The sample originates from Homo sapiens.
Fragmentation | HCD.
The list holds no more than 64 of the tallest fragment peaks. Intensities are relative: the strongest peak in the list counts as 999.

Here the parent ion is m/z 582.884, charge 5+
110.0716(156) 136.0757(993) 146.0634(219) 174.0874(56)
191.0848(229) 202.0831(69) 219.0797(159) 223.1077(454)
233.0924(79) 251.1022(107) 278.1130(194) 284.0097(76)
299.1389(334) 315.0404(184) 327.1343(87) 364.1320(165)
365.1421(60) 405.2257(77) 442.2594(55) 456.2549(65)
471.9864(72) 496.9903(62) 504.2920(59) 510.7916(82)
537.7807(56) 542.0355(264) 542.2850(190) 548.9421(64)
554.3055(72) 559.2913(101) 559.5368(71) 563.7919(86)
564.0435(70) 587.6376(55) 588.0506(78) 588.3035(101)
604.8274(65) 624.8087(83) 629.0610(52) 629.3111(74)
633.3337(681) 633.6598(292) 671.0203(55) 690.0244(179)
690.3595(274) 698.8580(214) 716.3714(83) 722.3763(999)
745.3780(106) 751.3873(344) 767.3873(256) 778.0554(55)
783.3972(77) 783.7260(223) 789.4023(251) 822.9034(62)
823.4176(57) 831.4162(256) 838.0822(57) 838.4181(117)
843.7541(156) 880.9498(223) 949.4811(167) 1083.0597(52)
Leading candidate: MSYYNSPGLHVQHMGTSHGITRPSPR (99%)
Elemental formula: C125H192N40O37S2 | Calculated monoisotopic mass: 2909.3813 Da | Cleavages seen: 18 of 25
Identified fragments: 110.0716 -> imm H, 136.0757 -> imm Y, 174.0874 -> internal NS-CO, 191.0848 -> a2, 202.0831 -> internal NS, 219.0797 -> b2, 223.1077 -> internal SY-CO, 233.0924 -> internal SY-H2O, 251.1022 -> internal SY, 278.1130 -> internal YN, 299.1389 -> internal YY-CO, 327.1343 -> internal YY, 364.1320 -> b3-H2O, 365.1421 -> internal YNS, 405.2257 -> internal PGLH, 442.2594 -> y8^2, 456.2549 -> y4, 504.2920 -> internal PGLHV, 510.7916 -> y9^2, 554.3055 -> y10^2, 587.6376 -> y16^3, 604.8274 -> y11^2, 633.3337 -> y12^2, 671.0203 -> y18^3, 690.0244 -> y19^3, 690.3595 -> y19^3 isotope, 698.8580 -> y13^2, 722.3763 -> y20^3, 751.3873 -> y21^3, 767.3873 -> y14^2, 789.4023 -> y22^3, 822.9034 -> y15-NH3^2, 831.4162 -> y15^2, 843.7541 -> y23^3, 880.9498 -> y16^2, 949.4811 -> y17^2, 1083.0597 -> y20^2